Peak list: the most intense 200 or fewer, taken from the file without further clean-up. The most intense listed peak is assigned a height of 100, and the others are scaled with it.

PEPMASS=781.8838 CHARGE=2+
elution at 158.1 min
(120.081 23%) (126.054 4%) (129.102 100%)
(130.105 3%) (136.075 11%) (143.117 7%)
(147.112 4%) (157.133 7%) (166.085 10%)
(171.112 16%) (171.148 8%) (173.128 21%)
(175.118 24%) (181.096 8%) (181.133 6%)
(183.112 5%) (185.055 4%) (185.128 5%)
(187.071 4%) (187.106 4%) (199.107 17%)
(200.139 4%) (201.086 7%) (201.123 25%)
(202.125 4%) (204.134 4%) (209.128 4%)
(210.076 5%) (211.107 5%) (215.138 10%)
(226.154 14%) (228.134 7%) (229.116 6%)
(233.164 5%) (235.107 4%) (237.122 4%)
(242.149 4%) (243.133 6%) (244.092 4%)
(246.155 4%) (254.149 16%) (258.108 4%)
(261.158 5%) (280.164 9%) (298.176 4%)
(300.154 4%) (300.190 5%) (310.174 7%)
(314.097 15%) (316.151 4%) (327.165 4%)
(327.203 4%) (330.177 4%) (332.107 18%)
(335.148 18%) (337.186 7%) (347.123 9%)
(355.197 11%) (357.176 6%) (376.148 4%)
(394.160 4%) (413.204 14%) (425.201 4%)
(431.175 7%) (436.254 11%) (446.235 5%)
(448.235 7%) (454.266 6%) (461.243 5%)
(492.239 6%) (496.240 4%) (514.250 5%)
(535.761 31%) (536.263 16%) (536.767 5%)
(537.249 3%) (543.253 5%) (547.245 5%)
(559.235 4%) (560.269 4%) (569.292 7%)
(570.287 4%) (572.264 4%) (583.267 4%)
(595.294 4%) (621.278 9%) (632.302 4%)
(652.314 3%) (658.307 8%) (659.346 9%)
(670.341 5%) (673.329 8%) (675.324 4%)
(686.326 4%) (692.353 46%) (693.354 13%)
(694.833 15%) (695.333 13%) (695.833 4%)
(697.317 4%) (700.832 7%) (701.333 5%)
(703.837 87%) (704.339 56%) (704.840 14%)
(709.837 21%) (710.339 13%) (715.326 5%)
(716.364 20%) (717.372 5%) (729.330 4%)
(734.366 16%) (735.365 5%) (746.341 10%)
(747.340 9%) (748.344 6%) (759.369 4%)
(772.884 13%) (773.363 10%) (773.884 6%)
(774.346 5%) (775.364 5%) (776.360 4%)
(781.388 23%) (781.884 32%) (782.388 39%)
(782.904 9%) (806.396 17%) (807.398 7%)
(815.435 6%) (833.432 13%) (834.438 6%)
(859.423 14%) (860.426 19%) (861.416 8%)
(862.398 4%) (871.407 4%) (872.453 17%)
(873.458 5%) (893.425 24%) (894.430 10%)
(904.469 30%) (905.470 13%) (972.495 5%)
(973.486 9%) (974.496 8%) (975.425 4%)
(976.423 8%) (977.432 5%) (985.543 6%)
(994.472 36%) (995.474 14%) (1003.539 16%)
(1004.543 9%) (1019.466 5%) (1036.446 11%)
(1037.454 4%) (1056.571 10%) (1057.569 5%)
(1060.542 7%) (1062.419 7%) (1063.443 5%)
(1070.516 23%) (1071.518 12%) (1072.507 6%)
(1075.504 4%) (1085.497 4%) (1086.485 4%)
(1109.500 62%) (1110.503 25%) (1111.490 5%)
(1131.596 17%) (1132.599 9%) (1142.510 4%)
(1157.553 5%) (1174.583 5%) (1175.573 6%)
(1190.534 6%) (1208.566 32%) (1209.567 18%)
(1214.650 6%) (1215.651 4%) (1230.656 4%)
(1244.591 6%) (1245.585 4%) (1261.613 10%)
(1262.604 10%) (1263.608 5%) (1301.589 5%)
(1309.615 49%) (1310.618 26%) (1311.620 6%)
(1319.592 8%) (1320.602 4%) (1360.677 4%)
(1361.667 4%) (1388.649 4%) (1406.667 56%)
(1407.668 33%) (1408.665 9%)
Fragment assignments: 175.118 [y1+], 335.148 [y2+], 448.235 [y3+], 595.294 [y4+], 692.353 [y5+], 806.396 [y6+], 893.425 [y7+], 994.472 [y8+], 1109.500 [y9+], 1208.566 [y10+], 1309.615 [y11+], 1406.667 [y12+], 703.837 [y12++], 254.149 [b2+], 355.197 [b3+], 454.266 [b4+], 569.292 [b5+], 670.341 [b6+], 871.407 [b8+], 1388.649 [b12+], 675.324 [y5-NH3+], 694.833 [y12-H2O++], 337.186 [b3-H2O+], 436.254 [b4-H2O+], 129.102 [a1+], 226.154 [a2+], 327.203 [a3+], 772.884 [p-H2O++], 773.363 [p-NH3++], 781.884 [p++], 171.112 [internal PT-CO], 173.128 [internal TV-CO], 181.096 [internal PT-H2O], 183.112 [internal TV-H2O], 199.107 [internal PT], 201.123 [internal TV], 233.164 [internal FI-CO], 261.158 [internal FI], 280.164 [internal PTV-H2O], 298.176 [internal PTV], 316.151 [internal TVD], 413.204 [internal PTVD], 514.250 [internal PTVDT], 120.081 [immonium F], 130.105 [a1+ isotope], 202.125 [internal TV isotope], 693.354 [y5+ isotope], 695.333 [y12-H2O++ isotope], 695.833 [y12-H2O++ 2nd isotope], 704.339 [y12++ isotope], 704.840 [y12++ 2nd isotope], 782.388 [p++ isotope], 807.398 [y6+ isotope], 894.430 [y7+ isotope], 995.474 [y8+ isotope], 1110.503 [y9+ isotope], 1209.567 [y10+ isotope], 1310.618 [y11+ isotope], 1311.620 [y11+ 2nd isotope], 1407.668 [y12+ isotope], 1408.665 [y12+ 2nd isotope]
What it could be:
* [Carbamidomethyl]-VPTVDTSNPFIC[Carbamidomethyl]R - 0.80

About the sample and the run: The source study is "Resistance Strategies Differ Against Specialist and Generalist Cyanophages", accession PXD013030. The sample: organism: Synechococcus; treatment: cyanophage infection. Digestion protease: trypsin. Instrument = Q Exactive; fragmentation = HCD.